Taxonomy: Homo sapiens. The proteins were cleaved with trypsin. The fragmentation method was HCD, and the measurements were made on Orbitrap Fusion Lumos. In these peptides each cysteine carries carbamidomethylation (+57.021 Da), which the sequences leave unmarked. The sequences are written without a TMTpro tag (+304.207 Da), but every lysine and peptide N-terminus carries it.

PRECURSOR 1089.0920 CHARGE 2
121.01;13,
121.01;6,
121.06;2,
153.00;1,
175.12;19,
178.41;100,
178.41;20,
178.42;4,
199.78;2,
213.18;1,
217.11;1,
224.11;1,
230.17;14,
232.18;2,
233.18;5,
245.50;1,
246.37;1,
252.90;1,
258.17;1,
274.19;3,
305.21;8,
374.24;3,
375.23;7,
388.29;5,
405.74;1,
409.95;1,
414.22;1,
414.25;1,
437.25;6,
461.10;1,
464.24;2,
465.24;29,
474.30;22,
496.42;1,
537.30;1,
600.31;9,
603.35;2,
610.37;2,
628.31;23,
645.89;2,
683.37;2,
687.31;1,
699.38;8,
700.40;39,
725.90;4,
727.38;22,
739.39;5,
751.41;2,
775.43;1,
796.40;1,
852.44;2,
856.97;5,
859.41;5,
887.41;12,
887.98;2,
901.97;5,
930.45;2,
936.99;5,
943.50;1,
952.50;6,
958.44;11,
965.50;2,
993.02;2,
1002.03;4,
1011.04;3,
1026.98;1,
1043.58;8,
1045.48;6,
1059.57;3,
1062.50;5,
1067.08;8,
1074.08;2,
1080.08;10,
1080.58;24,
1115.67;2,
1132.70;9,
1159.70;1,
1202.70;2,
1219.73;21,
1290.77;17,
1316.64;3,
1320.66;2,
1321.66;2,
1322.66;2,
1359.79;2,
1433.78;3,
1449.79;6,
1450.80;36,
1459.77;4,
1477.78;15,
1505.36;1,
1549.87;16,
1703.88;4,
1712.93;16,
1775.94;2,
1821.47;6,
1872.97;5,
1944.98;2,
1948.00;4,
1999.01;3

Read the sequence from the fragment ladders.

The 2+ precursor ion, m/z 1089.0920, has neutral mass 2176.169 Da.

y ions: C-terminus first, starting mass water plus a proton (19.018):
y1 175.12: +156.10 = R
y2 274.19: +99.07 = V
y3 375.23: +101.04 = T
y4 474.30: +99.07 = V
y5 603.35: +129.05 = E
y6 700.40: +97.05 = P
y7 1132.70: +432.30 = K(+304.21)
y8 1219.73: +87.03 = S
y9 1290.77: +71.04 = A
y10 1450.80: +160.03 = C(+57.02)
y11 1549.87: +99.07 = V
y12 1712.93: +163.06 = Y
From: last y ion; to: whole peptide (MH+); difference: 464.25 = C(+57.02) with the terminal +304.21

The b ions, taken from the N-terminus, build up from a proton (1.007):
b1 465.24: +464.23 = C(+57.02) with the terminal +304.21
b2 628.31: +163.07 = Y
b3 727.38: +99.07 = V
b4 887.41: +160.03 = C(+57.02)
b5 958.44: +71.03 = A
b6 1045.48: +87.04 = S
b7 1477.78: +432.30 = K(+304.21)
b9 1703.88: +226.10 = a gap, perhaps E + P

CYVCASKPEVTVR is the matched peptide, and its calculated mass is 2176.163 Da.

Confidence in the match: near certain
Identified fragments: [(175.12, "y1"), (274.19, "y2"), (305.21, "cleaved tag"), (375.23, "y3"), (437.25, "a1"), (465.24, "b1"), (474.30, "y4"), (600.31, "a2"), (603.35, "y5"), (610.37, "y8^2"), (628.31, "b2"), (645.89, "y9^2"), (683.37, "y6-NH3"), (699.38, "a3"), (700.40, "y6"), (725.90, "y10^2"), (727.38, "b3"), (739.39, "b7^2"), (751.41, "int(CASK)"), (775.43, "y11^2"), (852.44, "b9^2"), (856.97, "y12^2"), (859.41, "a4"), (887.41, "b4"), (901.97, "b10^2"), (930.45, "a5"), (943.50, "b11-H2O^2"), (952.50, "b11^2"), (958.44, "b5"), (993.02, "b12-H2O^2"), (1002.03, "b12^2"), (1045.48, "b6"), (1080.08, "precursor-H2O^2"), (1080.58, "precursor-NH3^2"), (1115.67, "y7-NH3"), (1132.70, "y7"), (1202.70, "y8-NH3"), (1219.73, "y8"), (1290.77, "y9"), (1433.78, "y10-NH3"), (1449.79, "a7"), (1450.80, "y10"), (1459.77, "b7-H2O"), (1477.78, "b7"), (1549.87, "y11"), (1703.88, "b9"), (1712.93, "y12")]